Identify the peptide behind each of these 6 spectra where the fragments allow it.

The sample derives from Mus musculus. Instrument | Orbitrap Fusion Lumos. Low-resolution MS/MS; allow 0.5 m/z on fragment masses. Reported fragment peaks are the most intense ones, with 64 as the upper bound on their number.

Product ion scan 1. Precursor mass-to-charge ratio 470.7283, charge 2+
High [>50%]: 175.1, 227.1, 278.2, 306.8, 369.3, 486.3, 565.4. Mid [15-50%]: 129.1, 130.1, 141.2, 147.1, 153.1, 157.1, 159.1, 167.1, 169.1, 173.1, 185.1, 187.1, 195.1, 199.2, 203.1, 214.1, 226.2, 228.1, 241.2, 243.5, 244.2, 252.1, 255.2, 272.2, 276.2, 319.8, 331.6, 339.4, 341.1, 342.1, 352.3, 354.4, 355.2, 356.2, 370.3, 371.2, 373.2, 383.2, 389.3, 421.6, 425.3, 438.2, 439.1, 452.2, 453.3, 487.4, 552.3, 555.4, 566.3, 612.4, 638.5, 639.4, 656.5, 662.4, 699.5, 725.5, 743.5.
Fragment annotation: y1 +R 175.1, y2 +T 276.2, y3 +L 389.3, y4 +P 486.3, b2 +VS 187.1, b5 +TS(ph)P 552.3, y1-H2O 157.1, y5-H3PO4 555.4, y6-H3PO4 656.5, y7-H3PO4 743.5, b2-H2O 169.1, a2 159.1, p-H3PO4++ 421.6, y4 isotope 487.4
Shortlist:
1. VSTS(ph)PLTR: high
Chemical formula: C36H66N11O16P | Calculated mass: 939.4427 Da | Protein's organism: Mus musculus | Neutral mass: 939.442 Da | Order not shown by the fragments: V1-S2, T3-S4

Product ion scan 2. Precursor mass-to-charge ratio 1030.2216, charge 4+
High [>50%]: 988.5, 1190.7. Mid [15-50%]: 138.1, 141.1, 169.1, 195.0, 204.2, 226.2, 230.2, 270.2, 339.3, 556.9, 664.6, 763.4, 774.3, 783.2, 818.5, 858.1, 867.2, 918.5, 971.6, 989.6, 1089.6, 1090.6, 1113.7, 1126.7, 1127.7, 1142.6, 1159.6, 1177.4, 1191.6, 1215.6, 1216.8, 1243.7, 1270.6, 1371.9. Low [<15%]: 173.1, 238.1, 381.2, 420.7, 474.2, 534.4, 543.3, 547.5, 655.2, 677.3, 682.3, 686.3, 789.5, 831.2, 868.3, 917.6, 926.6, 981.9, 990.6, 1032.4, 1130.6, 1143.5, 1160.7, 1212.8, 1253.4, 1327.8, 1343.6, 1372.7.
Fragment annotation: y5 534.4, y7 +TQ 763.4, y9 +PQ 988.5, y10 +T 1089.6, y11 +T 1190.7, y12 +H 1327.8, y12++ 664.6, b2 +TQ 230.2, b7 818.5, b10 +PQS 1130.6, b11 +L 1243.7, b12 +Q 1371.9, y15-H3PO4++ 783.2, y18-H3PO4++ 917.6, y22-H3PO4++ 1126.7, y23-H3PO4++ 1177.4, y24-H3PO4++ 1212.8, a11 1215.6, y9 isotope 989.6, y10 isotope 1090.6, y11 isotope 1191.6, b12 isotope 1372.7
Shortlist:
1. TQSEESRPQSLQQPATSTTETPAS(ph)PAHTTPQTQNTSGR: moderate
2. TQSEESRPQSLQQPATSTTET(ph)PASPAHTTPQTQNTSGR: very low
Protein's organism: Mus musculus | Neutral mass: 4116.857 Da

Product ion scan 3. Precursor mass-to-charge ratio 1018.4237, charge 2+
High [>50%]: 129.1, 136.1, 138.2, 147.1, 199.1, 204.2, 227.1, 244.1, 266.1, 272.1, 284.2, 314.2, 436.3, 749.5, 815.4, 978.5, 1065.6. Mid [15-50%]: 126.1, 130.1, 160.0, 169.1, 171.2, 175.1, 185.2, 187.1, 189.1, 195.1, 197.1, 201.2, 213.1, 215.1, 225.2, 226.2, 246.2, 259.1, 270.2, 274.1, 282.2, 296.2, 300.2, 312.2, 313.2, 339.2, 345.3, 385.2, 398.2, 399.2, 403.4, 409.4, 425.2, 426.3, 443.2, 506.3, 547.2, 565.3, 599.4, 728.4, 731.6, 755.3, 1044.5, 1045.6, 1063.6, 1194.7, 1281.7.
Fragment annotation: y1 +K 147.1, y4 +TST 436.3, y5 +E 565.3, y6 +Y 728.4, y7 +S 815.4, y8 +Y 978.5, y9 +S 1065.6, y10 +E 1194.7, y11 +S 1281.7, b2 +IT 215.1, b6 755.3, y1-H2O 129.1, b2-H2O 197.1, b3-H3PO4 284.2, a2 187.1, imm. Y 136.1
Shortlist:
1. ITS(ph)FPESESYSYETSTK: high
2. IT(ph)SFPESESYSYETSTK: very low
Chemical formula: C86H127N18O37P | Calculated mass: 2034.8347 Da | Protein's organism: Mus musculus | Neutral mass: 2034.833 Da | Order not shown by the fragments: I1-T2, S3-E6, T14-T16

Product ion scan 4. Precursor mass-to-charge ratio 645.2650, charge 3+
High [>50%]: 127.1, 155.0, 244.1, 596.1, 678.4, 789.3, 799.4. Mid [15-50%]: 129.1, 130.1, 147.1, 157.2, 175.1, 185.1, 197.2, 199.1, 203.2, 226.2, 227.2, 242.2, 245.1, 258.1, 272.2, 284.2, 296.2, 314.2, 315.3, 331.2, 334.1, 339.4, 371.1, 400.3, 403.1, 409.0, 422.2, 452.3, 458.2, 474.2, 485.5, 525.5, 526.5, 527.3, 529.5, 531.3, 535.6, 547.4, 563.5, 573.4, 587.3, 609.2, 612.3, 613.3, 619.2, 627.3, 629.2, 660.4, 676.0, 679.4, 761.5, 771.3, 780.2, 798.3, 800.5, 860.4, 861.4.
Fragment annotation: y1 +K 147.1, y2 +P 244.1, y3 +A 315.3, y4 +H 452.3, y6 +PE 678.4, y9++ +ESS(ph) 531.3, y15++ 798.3, b2 +GP 155.0, b3 +S 242.2, b7 612.3, y1-H2O 129.1, y2-H2O 226.2, y6-H2O 660.4, b16-H3PO4++ 761.5, a2 127.1, y6 isotope 679.4
Shortlist:
1. GPSPEGSSSSESS(ph)PEHAPK: moderate
2. GPSPEGSSSSES(ph)SPEHAPK: very low
Protein's organism: Mus musculus | Neutral mass: 1932.773 Da

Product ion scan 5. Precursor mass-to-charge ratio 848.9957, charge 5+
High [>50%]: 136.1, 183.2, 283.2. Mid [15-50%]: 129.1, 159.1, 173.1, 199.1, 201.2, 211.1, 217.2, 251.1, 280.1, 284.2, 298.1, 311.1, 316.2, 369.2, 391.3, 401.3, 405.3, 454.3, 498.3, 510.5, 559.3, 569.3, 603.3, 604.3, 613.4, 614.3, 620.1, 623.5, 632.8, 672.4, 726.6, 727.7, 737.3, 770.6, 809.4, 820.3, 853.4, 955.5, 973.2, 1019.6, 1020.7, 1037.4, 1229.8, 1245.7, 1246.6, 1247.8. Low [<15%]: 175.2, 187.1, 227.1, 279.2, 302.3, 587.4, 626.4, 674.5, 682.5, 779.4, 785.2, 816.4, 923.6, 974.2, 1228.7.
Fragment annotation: none made
Shortlist: unassigned
Neutral mass: 4239.942 Da

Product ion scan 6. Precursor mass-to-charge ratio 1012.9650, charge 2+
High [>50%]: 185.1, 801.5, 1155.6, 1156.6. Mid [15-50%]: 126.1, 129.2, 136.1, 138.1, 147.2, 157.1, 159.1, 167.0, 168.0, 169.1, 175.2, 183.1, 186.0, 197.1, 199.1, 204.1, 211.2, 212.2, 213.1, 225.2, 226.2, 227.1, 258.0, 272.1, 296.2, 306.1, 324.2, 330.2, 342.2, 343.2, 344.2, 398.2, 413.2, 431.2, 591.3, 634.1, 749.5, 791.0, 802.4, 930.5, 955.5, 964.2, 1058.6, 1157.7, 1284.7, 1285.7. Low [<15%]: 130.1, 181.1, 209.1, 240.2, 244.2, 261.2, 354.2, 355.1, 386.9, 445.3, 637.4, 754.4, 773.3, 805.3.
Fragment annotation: y1 +R 175.2, y2 +M 306.1, y4 +WV 591.3, y6 +PI 801.5, y7 +E 930.5, y8 +K 1058.6, y9 +P 1155.6, y10 +E 1284.7, b2 +SP 185.1, b2-H2O 167.0, b3-H2O 330.2, b4-H3PO4 431.2, a2 or y1-H2O 157.1, p-H3PO4++ 964.2, imm. Y 136.1, imm. W 159.1, y6 isotope 802.4, y9 isotope 1156.6, y10 isotope 1285.7
Shortlist:
1. SPYT(ph)PDEPKEPIWVMR: moderate
2. S(ph)PYTPDEPKEPIWVMR: very low
Protein's organism: Mus musculus | Neutral mass: 2023.915 Da